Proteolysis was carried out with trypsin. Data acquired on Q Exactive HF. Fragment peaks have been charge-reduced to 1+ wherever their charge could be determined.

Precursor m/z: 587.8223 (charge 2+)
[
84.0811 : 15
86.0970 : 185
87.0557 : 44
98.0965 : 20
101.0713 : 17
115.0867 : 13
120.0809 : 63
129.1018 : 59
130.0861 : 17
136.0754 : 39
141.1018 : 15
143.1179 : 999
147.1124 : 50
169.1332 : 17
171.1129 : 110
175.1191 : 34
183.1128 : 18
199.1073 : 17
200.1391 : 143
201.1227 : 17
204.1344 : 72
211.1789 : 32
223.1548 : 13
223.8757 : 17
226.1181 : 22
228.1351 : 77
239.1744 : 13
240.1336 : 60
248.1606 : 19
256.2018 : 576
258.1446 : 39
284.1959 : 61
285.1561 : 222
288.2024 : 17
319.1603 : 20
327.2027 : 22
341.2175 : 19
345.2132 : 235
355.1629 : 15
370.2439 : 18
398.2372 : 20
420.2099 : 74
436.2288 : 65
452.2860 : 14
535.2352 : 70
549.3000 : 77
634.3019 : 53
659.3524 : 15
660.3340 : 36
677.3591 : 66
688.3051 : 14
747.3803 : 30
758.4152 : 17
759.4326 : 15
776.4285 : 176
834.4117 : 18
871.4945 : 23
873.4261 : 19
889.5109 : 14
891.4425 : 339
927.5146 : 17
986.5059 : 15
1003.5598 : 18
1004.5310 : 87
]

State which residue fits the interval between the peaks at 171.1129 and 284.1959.
The interval measures 113.0830 and matches leucine or isoleucine (L/I), residue mass 113.0841.

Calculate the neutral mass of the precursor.
Multiplying (m/z − 1.00728) by 2 gives a neutral mass of 1173.630 Da.

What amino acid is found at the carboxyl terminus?
Lysine, K.

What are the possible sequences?
(cam)-LLGSLVDTDGK
Confidence in the match: strong
Other contenders: none

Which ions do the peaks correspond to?
Imm-K-NH3 = 84.08 | Imm-L/I = 86.10 | y1-H2O = 129.10 | y1-NH3 = 130.09 | a1 = 143.12 | y1 = 147.11 | b1 = 171.11 | int(SL-H2O) = 183.11 | int(SL) = 201.12 | y2 = 204.13 | int(LGS-H2O) = 240.13 | a2 = 256.20 | int(LGS) = 258.14 | b2 = 284.20 | y3 = 319.16 | b3 = 341.22 | y4 = 420.21 | y5 = 535.24 | y6 = 634.30 | y7 = 747.38 | y8 = 834.41 | y9-H2O = 873.43 | y9 = 891.44 | y10-H2O = 986.51 | y10 = 1004.53